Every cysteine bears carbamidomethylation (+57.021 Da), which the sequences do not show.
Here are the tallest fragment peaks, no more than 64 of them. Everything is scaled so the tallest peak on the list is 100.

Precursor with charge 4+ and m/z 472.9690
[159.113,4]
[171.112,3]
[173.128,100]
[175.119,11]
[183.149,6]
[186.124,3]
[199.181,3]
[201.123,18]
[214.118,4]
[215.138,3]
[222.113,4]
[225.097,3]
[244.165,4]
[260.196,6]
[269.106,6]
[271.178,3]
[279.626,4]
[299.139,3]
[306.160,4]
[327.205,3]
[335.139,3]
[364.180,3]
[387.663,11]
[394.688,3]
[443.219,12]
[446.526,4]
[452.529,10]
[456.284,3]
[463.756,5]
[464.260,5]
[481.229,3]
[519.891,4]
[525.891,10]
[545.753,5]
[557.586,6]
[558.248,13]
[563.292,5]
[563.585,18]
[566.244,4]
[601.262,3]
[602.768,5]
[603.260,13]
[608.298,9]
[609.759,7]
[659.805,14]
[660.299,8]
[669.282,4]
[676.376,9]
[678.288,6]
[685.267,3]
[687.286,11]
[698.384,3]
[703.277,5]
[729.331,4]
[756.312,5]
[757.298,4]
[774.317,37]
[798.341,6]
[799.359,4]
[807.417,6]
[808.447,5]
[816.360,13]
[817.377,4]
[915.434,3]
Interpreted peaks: y1 +R at 175.119; y2 +M at 306.160; y3 +H at 443.219; y3(2+) at 222.113; y4 +D at 558.248; y4(2+) at 279.626; y5 +E at 687.286; y6 +S at 774.317; y6(2+) at 387.663; y11(2+) at 566.244; y12(2+) +S at 609.759; y13(2+) +H at 678.288; y13(3+) at 452.529; y15(3+) +GY at 525.891; y16(3+) +L at 563.585; b2 +SL at 201.123; y5-H2O at 669.282; y5-H2O(2+) at 335.139; y6-H2O at 756.312; y6-NH3 at 757.298; a2 at 173.128; internal LG at 171.112; internal HS at 225.097; internal HM at 269.106
Shortlist:
- SLLGYHSGGGSVSEDHMR | very strong
Modifications: none; Chemical formula: C78H121N25O28S; Bonds covered: 11 of 17; Stretches of unproven order: S1-L2, G4-Y5, G8-V12

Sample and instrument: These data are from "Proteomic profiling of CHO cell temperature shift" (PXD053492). The sample analysed here came from Cricetulus griseus. Conditions of this sample: strain: CHO-K1 (monoclonal antibody producing); material: cells; medium: SFM-II; treatment: temperature shift to 31 °C. The protease used was trypsin. Note that the data were acquired on Orbitrap Eclipse with HCD fragmentation.